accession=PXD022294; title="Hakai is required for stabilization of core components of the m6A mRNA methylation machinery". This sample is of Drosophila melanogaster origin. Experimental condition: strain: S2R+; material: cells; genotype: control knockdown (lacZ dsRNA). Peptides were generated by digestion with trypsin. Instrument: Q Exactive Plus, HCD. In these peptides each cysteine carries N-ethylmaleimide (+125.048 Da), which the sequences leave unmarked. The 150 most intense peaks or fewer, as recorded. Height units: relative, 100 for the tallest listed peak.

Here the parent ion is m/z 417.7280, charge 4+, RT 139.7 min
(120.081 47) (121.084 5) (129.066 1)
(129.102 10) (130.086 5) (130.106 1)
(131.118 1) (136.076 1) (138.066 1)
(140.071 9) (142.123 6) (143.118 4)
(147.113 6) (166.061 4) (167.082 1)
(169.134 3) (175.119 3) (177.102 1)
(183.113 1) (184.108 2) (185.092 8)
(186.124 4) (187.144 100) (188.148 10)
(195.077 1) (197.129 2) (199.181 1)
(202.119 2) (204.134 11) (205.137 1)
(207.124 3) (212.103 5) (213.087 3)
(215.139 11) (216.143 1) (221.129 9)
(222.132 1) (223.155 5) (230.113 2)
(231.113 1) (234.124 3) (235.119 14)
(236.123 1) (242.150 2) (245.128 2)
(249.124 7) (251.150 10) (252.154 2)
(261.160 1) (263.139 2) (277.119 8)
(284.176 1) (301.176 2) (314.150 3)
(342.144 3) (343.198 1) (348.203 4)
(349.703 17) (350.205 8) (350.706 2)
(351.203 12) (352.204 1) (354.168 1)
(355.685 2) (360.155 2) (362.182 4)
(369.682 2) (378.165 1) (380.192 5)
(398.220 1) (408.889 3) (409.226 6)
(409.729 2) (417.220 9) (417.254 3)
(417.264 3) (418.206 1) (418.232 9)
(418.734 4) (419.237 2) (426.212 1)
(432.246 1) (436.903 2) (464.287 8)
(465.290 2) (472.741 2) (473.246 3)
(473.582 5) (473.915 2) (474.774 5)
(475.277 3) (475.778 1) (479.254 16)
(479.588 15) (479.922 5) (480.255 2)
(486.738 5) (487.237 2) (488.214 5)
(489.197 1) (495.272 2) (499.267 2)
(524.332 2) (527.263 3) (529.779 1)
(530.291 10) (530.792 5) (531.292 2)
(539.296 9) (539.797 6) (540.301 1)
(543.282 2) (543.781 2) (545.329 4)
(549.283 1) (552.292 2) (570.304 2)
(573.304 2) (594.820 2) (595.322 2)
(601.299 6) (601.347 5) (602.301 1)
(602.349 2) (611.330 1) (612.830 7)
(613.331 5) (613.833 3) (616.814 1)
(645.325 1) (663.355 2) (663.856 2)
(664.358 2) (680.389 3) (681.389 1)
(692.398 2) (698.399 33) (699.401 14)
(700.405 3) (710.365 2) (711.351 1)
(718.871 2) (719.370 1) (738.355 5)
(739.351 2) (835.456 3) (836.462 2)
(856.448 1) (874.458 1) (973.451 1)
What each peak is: Imm-F = 120.081, Imm-F iso1 = 121.084, y1-H2O = 129.102, y1-NH3 = 130.086, y1-H2O iso1 = 130.106, y1 = 147.113, y2-H2O = 186.124, a2 = 187.144, a2 iso1 = 188.148, b2-H2O = 197.129, int QT-CO = 202.119, y2 = 204.134, y2 iso1 = 205.137, int HP-CO = 207.124, int QT-H2O = 212.103, b2 = 215.139, b2 iso1 = 216.143, int TF-CO = 221.129, int TF-CO iso1 = 222.132, int LH-CO = 223.155, int QT = 230.113, int TF-H2O = 231.113, int HP = 235.119, int HP iso1 = 236.123, int IQ = 242.150, int TF = 249.124, int LH = 251.150, int LH iso1 = 252.154, int LF = 261.160, int FE = 277.119, y5^2+ = 301.176, b3 = 343.198, int LHP = 348.203, y6^2+ = 349.703, y6^2+ iso1 = 350.205, y6^2+ iso2 = 350.706, y3 = 351.203, y3 iso1 = 352.204, int TFE-H2O = 360.155, int ELH-H2O = 362.182, int TFE = 378.165, int ELH = 380.192, int HLF = 398.220, y10^3+ = 408.889, y4 = 464.287, y4 iso1 = 465.290, y8^2+ = 474.774, y8^2+ iso1 = 475.277, y8^2+ iso2 = 475.778, int PHLF = 495.272, int FELH = 527.263, y9-H2O^2+ = 530.291, y9-H2O^2+ iso1 = 530.792, y9-H2O^2+ iso2 = 531.292, y9^2+ = 539.296, y9^2+ iso1 = 539.797, y9^2+ iso2 = 540.301, int PHLFG = 552.292, b5-H2O = 573.304, y5 = 601.347, y5 iso1 = 602.349, y10^2+ = 612.830, y10^2+ iso1 = 613.331, y10^2+ iso2 = 613.833, y11^2+ = 663.355, y11^2+ iso1 = 663.856, y11^2+ iso2 = 664.358, y6 = 698.399, y6 iso1 = 699.401, y6 iso2 = 700.405, y12-NH3^2+ = 718.871, y12-NH3^2+ iso1 = 719.370, y7 = 835.456, y7 iso1 = 836.462
Suggested sequence: TIQTFELHPHLFGK - 99%
Modifications: none
Chemical formula: C79H118N20O20
Theoretical neutral mass: 1666.8831 Da
Observed mass: 1666.883 Da
Order not shown by the fragments: T1-I2